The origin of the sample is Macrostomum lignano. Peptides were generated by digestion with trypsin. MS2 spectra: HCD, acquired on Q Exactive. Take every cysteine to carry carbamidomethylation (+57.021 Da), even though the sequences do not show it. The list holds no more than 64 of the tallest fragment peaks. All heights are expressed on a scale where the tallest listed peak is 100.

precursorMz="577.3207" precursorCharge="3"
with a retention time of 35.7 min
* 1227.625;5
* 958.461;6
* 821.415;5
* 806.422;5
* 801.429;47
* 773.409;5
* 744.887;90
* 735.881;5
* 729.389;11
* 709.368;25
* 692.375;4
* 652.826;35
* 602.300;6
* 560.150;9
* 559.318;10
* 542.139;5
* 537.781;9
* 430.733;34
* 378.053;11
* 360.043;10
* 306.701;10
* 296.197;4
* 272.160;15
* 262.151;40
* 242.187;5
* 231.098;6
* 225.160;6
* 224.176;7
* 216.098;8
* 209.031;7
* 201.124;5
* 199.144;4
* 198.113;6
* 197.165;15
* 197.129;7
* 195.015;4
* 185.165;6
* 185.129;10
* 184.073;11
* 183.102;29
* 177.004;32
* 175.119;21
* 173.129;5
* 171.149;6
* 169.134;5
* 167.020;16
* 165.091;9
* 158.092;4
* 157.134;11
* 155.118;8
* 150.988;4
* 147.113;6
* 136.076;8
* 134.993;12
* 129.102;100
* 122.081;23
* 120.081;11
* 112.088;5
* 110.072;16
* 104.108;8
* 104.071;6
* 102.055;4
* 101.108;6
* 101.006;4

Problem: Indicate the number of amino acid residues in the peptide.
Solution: Residue count: 15.

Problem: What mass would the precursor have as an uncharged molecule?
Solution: It comes to 1728.940 Da, via (m/z − 1.00728) × 3.

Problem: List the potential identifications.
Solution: KLAITEVDLERAESR (high, 99%)

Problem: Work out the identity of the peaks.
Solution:
| m/z | ion |
|---|---|
| 175.119 | y1 |
| 262.151 | y2 |
| 430.733 | y7^2 |
| 537.781 | y9^2 |
| 602.300 | y10^2 |
| 652.826 | y11^2 |
| 709.368 | y12^2 |
| 744.887 | y13^2 |
| 801.429 | y14^2 |
| 242.187 | b2 |
| 158.092 | y1-NH3 |
| 958.461 | y8-NH3 |
| 735.881 | y13-H2O^2 |
| 224.176 | b2-H2O |
| 225.160 | b2-NH3 |
| 296.197 | b3-NH3 |
| 101.108 | a1 |
| 157.134 | internal LA-CO |
| 185.129 | internal LA |
| 231.098 | internal TE |
| 102.055 | imm E |
| 112.088 | imm R-NH3 |